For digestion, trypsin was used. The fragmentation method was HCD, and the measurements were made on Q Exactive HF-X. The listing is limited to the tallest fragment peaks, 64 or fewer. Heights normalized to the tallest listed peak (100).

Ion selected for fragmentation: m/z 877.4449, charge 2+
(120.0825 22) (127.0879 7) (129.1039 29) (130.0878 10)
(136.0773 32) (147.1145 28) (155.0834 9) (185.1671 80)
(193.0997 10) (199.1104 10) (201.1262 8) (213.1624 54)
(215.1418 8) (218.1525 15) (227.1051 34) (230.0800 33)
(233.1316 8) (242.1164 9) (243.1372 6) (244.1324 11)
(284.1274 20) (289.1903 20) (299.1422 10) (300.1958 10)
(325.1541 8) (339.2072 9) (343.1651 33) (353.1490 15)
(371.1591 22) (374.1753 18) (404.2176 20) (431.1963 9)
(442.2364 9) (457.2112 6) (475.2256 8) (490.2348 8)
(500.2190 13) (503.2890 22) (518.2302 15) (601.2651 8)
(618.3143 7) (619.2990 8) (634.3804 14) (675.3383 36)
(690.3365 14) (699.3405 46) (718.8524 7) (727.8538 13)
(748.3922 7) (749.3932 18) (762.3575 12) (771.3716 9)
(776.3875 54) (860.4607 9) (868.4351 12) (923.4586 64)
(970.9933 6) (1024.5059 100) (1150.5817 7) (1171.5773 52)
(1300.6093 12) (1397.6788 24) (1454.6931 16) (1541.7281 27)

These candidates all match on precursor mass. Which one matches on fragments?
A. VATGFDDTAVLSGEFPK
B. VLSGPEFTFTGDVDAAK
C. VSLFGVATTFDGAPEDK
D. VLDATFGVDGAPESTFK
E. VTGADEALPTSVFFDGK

Answer: B (VLSGPEFTFTGDVDAAK).

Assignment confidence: near certain, 99%
Interpreted peaks:
ion	m/z
y10	1024.5059
a2	185.1671
y9	923.4586
b2	213.1624
y8	776.3875
y11	1171.5773
y13 2+	699.3405
y7	675.3383
internal-PE	227.1051
y1-H2O	129.1039
y1	147.1145
y15	1541.7281
y13	1397.6788
internal-SGPE	371.1591
y5	503.2890
Imm-F	120.0825
internal-GPE	284.1274
y3	289.1903
y4	404.2176
internal-PEF	374.1753
y14	1454.6931
y2	218.1525
y13-H2O 2+	690.3365
y14 2+	727.8538
y15-H2O 2+	762.3575
parent-H2O 2+	868.4351
y12	1300.6093
internal-PE-CO	199.1104
y1-NH3	130.0878
b3	300.1958
internal-GP	155.0834
y15 2+	771.3716
internal-GPEF	431.1963
internal-SGP	242.1164
b4-H2O	339.2072
y2-NH3	201.1262
internal-PEFT	475.2256
y14-H2O 2+	718.8524
y6	618.3143
internal-GP-CO	127.0879